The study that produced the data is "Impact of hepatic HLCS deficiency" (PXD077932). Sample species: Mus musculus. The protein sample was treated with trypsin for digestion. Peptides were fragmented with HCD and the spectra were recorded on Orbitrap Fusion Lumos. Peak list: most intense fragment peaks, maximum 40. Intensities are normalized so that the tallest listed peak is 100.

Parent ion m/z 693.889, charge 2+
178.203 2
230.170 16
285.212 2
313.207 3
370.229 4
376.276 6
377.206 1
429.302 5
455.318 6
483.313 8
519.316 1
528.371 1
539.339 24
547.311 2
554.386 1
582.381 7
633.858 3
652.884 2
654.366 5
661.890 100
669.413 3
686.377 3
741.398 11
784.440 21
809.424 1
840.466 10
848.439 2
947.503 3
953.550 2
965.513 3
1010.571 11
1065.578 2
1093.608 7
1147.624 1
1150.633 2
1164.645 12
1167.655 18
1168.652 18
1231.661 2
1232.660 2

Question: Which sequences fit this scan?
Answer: [TMT6plex]-M[Oxidation]GIVSDYK[TMT6plex] 99%

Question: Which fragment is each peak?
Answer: [(661.89, "precursor-CH4SO++"), (539.34, "y2"), (784.44, "b6-CH4SO"), (230.17, "whole tag"), (1010.57, "y7"), (741.40, "y4"), (840.47, "y5"), (483.31, "b3-CH4SO"), (582.38, "b4-CH4SO"), (376.28, "y1"), (654.37, "y3"), (370.23, "b2-CH4SO"), (947.50, "b7-CH4SO"), (669.41, "b5-CH4SO"), (953.55, "y6"), (547.31, "b3"), (848.44, "b6"), (377.21, "b1"), (519.32, "a3")]

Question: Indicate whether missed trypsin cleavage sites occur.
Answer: Missed cleavages: none.